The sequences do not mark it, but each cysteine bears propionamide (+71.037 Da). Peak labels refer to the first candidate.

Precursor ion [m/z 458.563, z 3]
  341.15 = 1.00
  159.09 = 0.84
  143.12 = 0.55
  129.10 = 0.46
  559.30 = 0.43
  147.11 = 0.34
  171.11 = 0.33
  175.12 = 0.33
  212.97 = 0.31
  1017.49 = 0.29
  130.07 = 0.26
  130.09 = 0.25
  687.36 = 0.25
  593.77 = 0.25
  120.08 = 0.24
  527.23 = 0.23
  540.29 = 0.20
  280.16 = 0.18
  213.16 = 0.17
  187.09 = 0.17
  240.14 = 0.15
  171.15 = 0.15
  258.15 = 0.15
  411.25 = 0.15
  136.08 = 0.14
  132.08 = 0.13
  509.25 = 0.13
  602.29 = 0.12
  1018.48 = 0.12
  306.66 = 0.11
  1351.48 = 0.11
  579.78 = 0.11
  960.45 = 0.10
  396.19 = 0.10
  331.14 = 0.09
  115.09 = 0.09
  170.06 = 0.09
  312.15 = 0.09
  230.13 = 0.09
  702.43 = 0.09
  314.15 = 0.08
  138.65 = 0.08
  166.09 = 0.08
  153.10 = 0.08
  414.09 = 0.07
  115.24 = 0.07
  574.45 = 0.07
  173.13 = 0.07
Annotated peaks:
- immonium F, 120.08
- a2, 143.12
- b2-H2O, 153.10
- immonium W, 159.09
- b2, 171.11
- y1, 175.12
- internal WGS, 331.14
- y3, 411.25
- y8^2+, 509.25
- y4, 540.29
- y9-NH3^2+, 593.77
- y9^2+, 602.29
- y5, 687.36
- y8, 1017.49
Sequence: VAWGSWFEHVR (prob. 99%)
Molecular formula: C66H88N18O15
Explained intensity: 38%
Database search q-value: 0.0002
Taxon: Bos taurus
Order not shown by the fragments: V1-A2, G4-W6, H9-V10

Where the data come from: Sample: Bos taurus. Recorded for this sample: strain: German Holstein; material: kidney cortex and medulla; medium: total mixed ration, 15% crude protein. For digestion, trypsin was used. These spectra were measured on Q Exactive HF.